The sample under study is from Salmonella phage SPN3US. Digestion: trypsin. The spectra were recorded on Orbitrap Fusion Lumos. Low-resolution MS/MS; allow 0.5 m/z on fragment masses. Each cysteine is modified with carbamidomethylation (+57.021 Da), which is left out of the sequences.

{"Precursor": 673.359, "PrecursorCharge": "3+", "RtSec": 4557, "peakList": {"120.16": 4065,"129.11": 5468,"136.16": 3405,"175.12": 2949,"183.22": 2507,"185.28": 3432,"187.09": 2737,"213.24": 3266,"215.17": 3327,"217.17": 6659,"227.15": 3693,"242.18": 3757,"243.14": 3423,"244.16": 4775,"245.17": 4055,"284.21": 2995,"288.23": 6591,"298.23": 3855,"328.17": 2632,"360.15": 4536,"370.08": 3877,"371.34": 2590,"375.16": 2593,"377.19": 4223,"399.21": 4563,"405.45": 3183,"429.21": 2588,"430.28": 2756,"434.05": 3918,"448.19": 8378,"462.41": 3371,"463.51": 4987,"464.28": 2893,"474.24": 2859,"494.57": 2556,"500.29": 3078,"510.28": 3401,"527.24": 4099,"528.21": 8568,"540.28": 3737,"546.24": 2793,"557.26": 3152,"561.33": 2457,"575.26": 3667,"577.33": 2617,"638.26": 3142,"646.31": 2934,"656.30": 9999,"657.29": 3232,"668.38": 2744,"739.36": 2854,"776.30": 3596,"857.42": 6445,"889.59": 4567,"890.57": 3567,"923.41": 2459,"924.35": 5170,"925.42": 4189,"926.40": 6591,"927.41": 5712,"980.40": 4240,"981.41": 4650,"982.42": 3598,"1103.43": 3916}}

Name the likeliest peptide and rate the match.
RAEAAPAAAGGGIPGMLPWPK
P(correct): 0.99

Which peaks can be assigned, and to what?
y2 at 244.16; y3 at 430.28; y4 at 527.24; b9^2+ at 405.45; b10^2+ at 434.05; b11 at 923.41; b11^2+ at 462.41; b12 at 980.40; a1 or y1-H2O at 129.11

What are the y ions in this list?
y2, y3 and y4.